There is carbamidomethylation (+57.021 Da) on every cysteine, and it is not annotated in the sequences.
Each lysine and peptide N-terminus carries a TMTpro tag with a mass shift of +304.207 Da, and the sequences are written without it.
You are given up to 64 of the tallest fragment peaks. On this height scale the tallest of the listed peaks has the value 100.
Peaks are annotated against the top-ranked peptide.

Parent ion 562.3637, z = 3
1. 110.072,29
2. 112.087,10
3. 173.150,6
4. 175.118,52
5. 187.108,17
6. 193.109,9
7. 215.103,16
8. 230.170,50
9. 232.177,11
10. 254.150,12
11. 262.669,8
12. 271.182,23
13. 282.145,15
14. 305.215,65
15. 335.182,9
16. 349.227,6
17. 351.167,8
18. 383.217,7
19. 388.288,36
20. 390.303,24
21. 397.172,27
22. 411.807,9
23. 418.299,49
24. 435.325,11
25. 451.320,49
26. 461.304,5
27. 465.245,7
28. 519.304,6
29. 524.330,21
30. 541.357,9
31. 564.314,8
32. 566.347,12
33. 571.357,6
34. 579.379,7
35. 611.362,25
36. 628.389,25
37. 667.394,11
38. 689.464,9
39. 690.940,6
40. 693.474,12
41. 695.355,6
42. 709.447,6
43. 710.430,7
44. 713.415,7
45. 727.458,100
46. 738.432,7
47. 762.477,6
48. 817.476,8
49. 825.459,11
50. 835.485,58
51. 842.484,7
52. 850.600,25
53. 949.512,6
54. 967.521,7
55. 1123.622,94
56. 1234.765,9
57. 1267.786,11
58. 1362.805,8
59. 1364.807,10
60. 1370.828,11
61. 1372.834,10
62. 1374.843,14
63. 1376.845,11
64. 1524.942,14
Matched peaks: 451.32 y1 +K, 566.35 y2 +D, 667.39 y3 +T, 738.43 y4 +A, 835.49 y5 +P, 1267.79 y6 +K, 418.30 b1 +L, 850.60 b2 +K, 1234.77 b6, 817.48 y5-H2O, 390.30 a1, 305.22 cleaved tag
Top hit: LKPATDK 99%
PTMs: only the fixed ones | Molecular formula: C58[13C]21H136N12[15N]6O20 | Mass error: -0.7 ppm | Share of listed intensity explained: 28% | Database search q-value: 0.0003 | From protein: Calpastatin (CAST, P20810) | Position in protein: 341-347 | Organism: Homo sapiens | Precursor neutral mass: 1684.069 Da | Stretches of unproven order: none

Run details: The sample is from Homo sapiens. Recorded for this sample: strain: HepaRG. Enzymatic digestion was performed using trypsin.